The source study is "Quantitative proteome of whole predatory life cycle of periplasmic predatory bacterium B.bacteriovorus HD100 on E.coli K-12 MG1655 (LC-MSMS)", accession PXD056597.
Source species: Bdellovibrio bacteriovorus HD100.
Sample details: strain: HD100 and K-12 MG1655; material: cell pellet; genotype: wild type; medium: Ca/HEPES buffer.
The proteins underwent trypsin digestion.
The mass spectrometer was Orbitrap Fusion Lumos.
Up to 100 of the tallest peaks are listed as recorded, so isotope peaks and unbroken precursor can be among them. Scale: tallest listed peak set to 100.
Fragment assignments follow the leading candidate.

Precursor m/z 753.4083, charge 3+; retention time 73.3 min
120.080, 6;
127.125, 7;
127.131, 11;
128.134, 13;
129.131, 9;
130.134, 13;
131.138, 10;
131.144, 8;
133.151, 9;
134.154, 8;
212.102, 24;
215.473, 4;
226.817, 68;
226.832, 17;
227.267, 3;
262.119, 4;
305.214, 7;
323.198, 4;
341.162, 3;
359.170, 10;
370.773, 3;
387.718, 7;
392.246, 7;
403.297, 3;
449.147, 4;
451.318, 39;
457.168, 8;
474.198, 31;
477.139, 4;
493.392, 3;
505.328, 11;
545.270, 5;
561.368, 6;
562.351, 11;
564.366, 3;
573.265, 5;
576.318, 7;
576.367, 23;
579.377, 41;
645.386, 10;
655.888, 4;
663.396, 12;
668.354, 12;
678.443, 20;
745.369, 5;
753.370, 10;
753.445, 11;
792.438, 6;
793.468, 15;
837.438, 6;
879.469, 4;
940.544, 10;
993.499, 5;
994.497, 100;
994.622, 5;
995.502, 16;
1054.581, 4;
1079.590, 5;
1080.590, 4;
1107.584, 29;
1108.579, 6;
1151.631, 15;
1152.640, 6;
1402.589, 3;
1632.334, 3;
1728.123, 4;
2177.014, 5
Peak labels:
y1 451.318
y2 579.377
y3 678.443
y4 793.468
y5 940.544
y6 1054.581
y7 1151.631
y7++ 576.318
b1 392.246
b2 505.328
b3 576.367
b4 663.396
b5 792.438
b6 879.469
b7 994.497
b8 1107.584
y2-H2O 561.368
y2-NH3 562.351
b4-H2O 645.386
a8 1079.590
internal PN 212.102
internal NF 262.119
internal PNF 359.170
internal PNFD 474.198
internal PNFDV 573.265
F immonium 120.080
intact tag 305.214
tag reporter 127.125
tag reporter 127.131
tag reporter 128.134
tag reporter 129.131
tag reporter 130.134
tag reporter 131.138
tag reporter 131.144
tag reporter 133.151
tag reporter 134.154
b7 M+1 995.502
a8 M+1 1080.590
b8 M+1 1108.579
y7 M+1 1152.640
Peptide candidates:
1. (tmtpro)-SLASESDIPNFDVQK(tmtpro)	very high, 99%
PTMs: a TMTpro tag on the N-terminus and a TMTpro tag on K15; Monoisotopic mass: 2257.2087 Da; Mass error: -2.5 ppm; Bonds covered: 14 of 14; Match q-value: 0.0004; Source protein: HTH cro/C1-type domain-containing protein (Bd1219, Q6MNM7); Location: 161-175; Organism: Bdellovibrio bacteriovorus; Order taken from the database: none